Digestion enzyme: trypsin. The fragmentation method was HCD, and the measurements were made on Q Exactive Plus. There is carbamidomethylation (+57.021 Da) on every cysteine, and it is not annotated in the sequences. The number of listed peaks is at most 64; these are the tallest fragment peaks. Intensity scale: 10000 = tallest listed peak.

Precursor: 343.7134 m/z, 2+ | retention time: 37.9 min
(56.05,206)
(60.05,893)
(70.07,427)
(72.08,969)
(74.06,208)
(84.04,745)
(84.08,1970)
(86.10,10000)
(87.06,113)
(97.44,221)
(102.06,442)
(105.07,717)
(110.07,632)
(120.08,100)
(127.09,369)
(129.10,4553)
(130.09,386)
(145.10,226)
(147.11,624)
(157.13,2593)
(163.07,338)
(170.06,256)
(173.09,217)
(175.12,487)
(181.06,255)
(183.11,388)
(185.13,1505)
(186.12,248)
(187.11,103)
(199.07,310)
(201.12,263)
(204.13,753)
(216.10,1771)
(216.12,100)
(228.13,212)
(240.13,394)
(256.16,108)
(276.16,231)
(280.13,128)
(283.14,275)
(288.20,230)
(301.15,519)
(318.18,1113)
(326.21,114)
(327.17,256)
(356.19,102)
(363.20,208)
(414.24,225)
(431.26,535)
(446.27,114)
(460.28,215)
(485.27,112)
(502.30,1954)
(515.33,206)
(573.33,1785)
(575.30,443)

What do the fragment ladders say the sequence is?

Precursor m/z 343.7134 at 2+ works out to 685.412 Da neutral mass.

y-ion series, C-terminus onward, starting at 19.018 (water plus a proton):
y1 147.11: +128.09 = K
y2 204.13: +57.02 = G
y3 318.18: +114.05 = N
y4 431.26: +113.08 = L/I
y5 502.30: +71.04 = A
y6 573.33: +71.03 = A
The last y ion falls 113.09 short of MH+, which corresponds to L/I

b series | from N-terminus | start H+ (1.007):
b2 185.13: +184.12 = a gap that may be A + L/I (this step gives no order)
b3 256.16: +71.03 = A

The peptide in the match is LAALNGK, at 685.412 Da by calculation. These steps cannot tell L from I.

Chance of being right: 0.99
Fragment assignments: immonium K-17 84.08, immonium L/I 86.10, immonium N 87.06, y1-18 129.10, y1-17 130.09, y1 147.11, a2 157.13, b2 185.13, y2-18 186.12, y2-17 187.11, y2 204.13, int. LN 228.13, b3 256.16, y3-17 301.15, y3 318.18, int. ALNG 356.19, y4-17 414.24, y4 431.26, y5-17 485.27, y5 502.30, y6 573.33